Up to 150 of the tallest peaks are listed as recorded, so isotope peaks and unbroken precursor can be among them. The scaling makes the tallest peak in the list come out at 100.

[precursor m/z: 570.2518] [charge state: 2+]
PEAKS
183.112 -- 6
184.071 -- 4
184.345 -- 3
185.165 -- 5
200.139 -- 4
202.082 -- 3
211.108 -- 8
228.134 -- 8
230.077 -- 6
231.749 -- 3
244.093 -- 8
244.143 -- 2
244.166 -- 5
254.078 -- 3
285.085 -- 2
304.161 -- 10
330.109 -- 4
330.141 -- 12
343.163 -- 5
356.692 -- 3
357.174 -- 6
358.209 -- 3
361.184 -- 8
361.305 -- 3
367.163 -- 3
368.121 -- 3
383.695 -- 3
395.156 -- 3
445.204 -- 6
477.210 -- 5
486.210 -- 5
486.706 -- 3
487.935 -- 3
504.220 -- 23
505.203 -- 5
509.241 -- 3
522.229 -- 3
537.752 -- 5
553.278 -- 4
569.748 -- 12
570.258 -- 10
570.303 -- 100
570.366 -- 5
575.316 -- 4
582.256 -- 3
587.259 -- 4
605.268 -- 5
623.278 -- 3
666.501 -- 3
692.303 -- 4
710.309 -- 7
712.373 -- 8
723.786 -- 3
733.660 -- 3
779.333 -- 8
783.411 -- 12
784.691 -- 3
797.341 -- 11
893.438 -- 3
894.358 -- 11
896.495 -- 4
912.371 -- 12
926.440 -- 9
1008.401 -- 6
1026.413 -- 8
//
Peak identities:
- y2, 304.161
- y3, 522.229
- y4, 623.278
- y5, 710.309
- y6, 797.341
- y7, 912.371
- y8, 1026.413
- b2, 228.134
- b3, 343.163
- y3-H2O, 504.220
- y3-NH3, 505.203
- y4-H2O, 605.268
- y5-H2O, 692.303
- y6-H2O, 779.333
- y7-H2O, 894.358
- y8-H2O, 1008.401
- b2-NH3, 211.108
- a2, 200.139
- ND-CO internal, 202.082
- ND internal, 230.077
Proposed peptide: LNDSSTW[+31.9898]ER
Confidence: high
Formula: C46H70N14O20; Calculated mass: 1138.4891 Da; Precursor mass error: -0.0 ppm; Intensity explained: 33%; Cleavages seen: 7 of 8; Measured neutral mass: 1138.489 Da

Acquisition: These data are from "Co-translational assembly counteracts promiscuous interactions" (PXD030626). Taxonomy: Saccharomyces cerevisiae. Recorded for this sample: material: affinity pull-down eluate. Peptides were produced with trypsin as the protease. MS used: Orbitrap Fusion Lumos. The software merged each recognised isotope cluster into one peak at charge 1.